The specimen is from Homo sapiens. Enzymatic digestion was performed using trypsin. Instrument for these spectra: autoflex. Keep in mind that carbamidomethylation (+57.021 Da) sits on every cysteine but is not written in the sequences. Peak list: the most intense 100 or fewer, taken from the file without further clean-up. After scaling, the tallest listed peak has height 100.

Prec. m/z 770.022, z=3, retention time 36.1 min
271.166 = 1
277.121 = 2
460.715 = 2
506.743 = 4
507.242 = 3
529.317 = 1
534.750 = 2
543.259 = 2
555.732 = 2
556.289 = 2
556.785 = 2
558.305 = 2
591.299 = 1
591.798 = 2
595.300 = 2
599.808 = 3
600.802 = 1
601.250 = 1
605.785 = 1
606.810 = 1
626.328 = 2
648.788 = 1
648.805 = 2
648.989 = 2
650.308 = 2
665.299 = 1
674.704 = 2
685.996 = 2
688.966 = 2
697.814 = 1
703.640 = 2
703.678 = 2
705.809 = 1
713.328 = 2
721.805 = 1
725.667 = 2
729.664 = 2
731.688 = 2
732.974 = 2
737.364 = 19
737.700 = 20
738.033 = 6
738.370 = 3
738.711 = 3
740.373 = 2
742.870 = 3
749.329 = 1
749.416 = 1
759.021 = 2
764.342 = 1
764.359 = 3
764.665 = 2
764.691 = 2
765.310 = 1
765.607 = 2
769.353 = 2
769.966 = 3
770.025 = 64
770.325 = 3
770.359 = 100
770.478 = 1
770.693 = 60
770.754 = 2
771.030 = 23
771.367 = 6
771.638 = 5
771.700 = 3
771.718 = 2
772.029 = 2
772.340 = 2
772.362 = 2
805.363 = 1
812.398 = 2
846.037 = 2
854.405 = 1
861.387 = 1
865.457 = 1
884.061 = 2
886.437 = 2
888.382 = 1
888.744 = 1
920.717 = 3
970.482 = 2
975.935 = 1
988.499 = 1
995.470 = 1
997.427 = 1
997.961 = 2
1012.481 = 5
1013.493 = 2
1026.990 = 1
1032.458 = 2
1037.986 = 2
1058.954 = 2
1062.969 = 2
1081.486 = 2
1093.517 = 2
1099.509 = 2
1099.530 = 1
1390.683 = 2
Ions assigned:
- 1012.481: y9
- 506.743: y9(2+)
- 1099.509: y10
- 606.810: y11(2+)
- 997.427: y17(2+)
- 665.299: y17(3+)
- 648.805: b10(2+)
- 975.935: b16(2+)
- 1081.486: b18(2+)
- 995.470: y9-17
- 626.328: b5-98
- 556.289: b9-98(2+)
- 599.808: b10-98(2+)
- 737.364: parent-98(3+)
- 764.359: parent-17(3+)
- 770.025: parent(3+)
- 507.242: y9(2+) M+1
- 737.700: parent-98(3+) M+1
- 738.033: parent-98(3+) M+2
- 738.370: parent-98(3+) M+3
- 764.691: parent-17(3+) M+1
- 770.359: parent(3+) M+1
- 770.693: parent(3+) M+2
- 771.030: parent(3+) M+3
- 1013.493: y9 M+1
Top candidate: WKELS[Phospho]KEDLSPAFDHSPNK (prob. 85%)
Modified residues: phosphorylation on S5
Formula: C100H151N26O35P
Monoisotopic mass: 2307.0573 Da
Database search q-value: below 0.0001
Source protein: Tyrosine-protein phosphatase non-receptor type 2 (PTPN2, P17706)
Position in protein: 289-307
Taxon: Homo sapiens